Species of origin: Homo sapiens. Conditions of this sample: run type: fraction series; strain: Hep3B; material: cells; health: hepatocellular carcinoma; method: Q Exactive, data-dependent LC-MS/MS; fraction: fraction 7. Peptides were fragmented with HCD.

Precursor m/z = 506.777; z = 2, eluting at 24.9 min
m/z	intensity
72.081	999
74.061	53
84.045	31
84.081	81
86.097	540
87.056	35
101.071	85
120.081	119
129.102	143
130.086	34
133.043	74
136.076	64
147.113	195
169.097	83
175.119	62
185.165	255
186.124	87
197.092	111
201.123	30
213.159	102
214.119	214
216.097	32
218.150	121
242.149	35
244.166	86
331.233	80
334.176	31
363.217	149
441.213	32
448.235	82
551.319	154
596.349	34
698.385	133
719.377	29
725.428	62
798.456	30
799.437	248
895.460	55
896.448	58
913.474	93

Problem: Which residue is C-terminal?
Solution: Lysine, i.e. K.

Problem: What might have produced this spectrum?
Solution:
* VNTFGYIAK - 99%

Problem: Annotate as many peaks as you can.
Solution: {"72.08": "immonium V", "74.06": "immonium T", "84.08": "immonium K-NH3", "86.10": "immonium L/I", "87.06": "immonium N", "120.08": "immonium F", "129.10": "y1-H2O", "130.09": "y1-NH3", "136.08": "immonium Y", "147.11": "y1", "186.12": "a2", "197.09": "b2-NH3", "201.12": "y2-NH3", "214.12": "b2", "216.10": "internal NT", "218.15": "y2", "331.23": "y3", "334.18": "internal GYI", "448.24": "y8-H2O^2+", "551.32": "y5", "698.39": "y6", "799.44": "y7", "895.46": "y8-H2O", "896.45": "y8-NH3", "913.47": "y8"}

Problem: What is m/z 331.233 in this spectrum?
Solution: That's y3 at m/z 331.233, in other words the last 3 residues (IAK), charge 1+.

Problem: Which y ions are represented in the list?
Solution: y1, y2, y3, y5, y6, y7 and y8.

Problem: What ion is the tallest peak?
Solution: m/z 72.081 = immonium V; the immonium ion of valine.